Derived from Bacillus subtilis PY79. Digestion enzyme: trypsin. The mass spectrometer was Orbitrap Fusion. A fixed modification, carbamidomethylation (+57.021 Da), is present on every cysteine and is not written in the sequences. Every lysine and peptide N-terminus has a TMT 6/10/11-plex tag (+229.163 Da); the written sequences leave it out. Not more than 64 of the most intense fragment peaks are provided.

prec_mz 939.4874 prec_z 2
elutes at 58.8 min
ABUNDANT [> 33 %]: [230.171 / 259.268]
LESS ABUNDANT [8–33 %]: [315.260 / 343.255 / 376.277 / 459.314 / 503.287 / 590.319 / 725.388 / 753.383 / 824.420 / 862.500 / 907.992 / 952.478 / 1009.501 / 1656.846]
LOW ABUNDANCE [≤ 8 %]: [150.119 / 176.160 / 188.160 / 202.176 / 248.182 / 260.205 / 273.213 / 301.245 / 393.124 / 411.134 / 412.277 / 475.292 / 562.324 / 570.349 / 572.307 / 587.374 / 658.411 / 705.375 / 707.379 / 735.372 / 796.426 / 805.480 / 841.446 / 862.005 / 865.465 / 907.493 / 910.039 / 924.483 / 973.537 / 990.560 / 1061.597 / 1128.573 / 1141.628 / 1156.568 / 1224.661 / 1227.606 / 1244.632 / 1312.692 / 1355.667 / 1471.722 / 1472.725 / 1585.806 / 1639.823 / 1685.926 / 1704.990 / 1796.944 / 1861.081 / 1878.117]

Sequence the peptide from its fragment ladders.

Precursor m/z 939.4874, charge 2+, neutral mass 1876.960 Da.

Start at 1.007 (a proton) and follow the b series from the N-terminus:
b1 343.255: +342.248 = L/I with the terminal +229.16
b2 503.287: +160.032 = C(+57.02)
b3 590.319: +87.032 = S
b4 753.383: +163.064 = Y
b5 824.420: +71.037 = A
b6 952.478: +128.058 = Q
b7 1009.501: +57.023 = G
b8 1156.568: +147.067 = F
b9 1227.606: +71.038 = A
b10 1355.667: +128.061 = Q
Beyond the last b ion, up to the whole peptide (MH+, less water): 504.29 = a gap (could be K(+229.16) + M(+15.99), in either order)

That gives LCSYAQGFAQ[504.29]; these steps do not settle the rest. L stands for leucine or isoleucine, which have the same mass.

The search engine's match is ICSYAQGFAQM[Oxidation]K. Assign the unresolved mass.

The gap of 504.29 is M[Oxidation]K[TMT6plex], calculated 504.293.
Total: 1876.958 Da calculated, 1876.960 Da from the precursor.

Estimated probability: 99%
Identified fragments:
intact tag 230.17
a1 315.26
b1 343.26
y1 376.28
int. CSY-H2O 393.12
int. CSY 411.13
y2-CH4SO 459.31
a2 475.29
b2 503.29
a3 562.32
b3-H2O 572.31
y3-CH4SO 587.37
b3 590.32
y4-CH4SO 658.41
a4 725.39
b4-H2O 735.37
b4 753.38
a5 796.43
y5-CH4SO 805.48
b5 824.42
y6-CH4SO 862.50
precursor-CH4SO(2+) 907.49
a6 924.48
b6 952.48
y7-CH4SO 990.56
b7 1009.50
y8-CH4SO 1061.60
a8 1128.57
b8 1156.57
y9-CH4SO 1224.66
b9 1227.61
b10 1355.67
y11-CH4SO 1471.72